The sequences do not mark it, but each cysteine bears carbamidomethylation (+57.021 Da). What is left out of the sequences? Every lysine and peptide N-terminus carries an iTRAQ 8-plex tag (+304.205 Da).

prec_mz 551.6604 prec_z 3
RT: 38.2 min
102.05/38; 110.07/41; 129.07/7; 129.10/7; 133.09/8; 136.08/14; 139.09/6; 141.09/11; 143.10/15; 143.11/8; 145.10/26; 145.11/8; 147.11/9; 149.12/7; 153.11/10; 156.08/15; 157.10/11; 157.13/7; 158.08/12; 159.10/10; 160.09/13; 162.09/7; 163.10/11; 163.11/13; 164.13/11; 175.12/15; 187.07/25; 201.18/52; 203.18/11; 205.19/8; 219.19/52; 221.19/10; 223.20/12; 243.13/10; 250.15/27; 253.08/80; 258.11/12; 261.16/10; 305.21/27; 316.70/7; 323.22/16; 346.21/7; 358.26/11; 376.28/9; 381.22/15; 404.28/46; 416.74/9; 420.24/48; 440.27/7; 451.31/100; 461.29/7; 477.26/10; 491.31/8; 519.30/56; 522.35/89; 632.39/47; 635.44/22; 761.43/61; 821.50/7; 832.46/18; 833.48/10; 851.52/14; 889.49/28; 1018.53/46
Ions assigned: 451.31 (y1); 522.35 (y2); 635.44 (y3); 821.50 (y5); 420.24 (b1); 519.30 (b2); 632.39 (b3); 761.43 (b4); 832.46 (b5); 889.49 (b6); 1018.53 (b7); 491.31 (a2); 258.11 (EAG internal); 102.05 (immonium E)
Interpretation: DVLEAGELAK
Probability correct: 99%
Bonds covered: 9 of 9
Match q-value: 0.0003
Organism: Penaeus vannamei
Measured neutral mass: 1651.959 Da
Stretches of unproven order: none

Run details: The biological material was derived from Penaeus vannamei. Digested with trypsin. The instrument in this experiment was Q Exactive HF.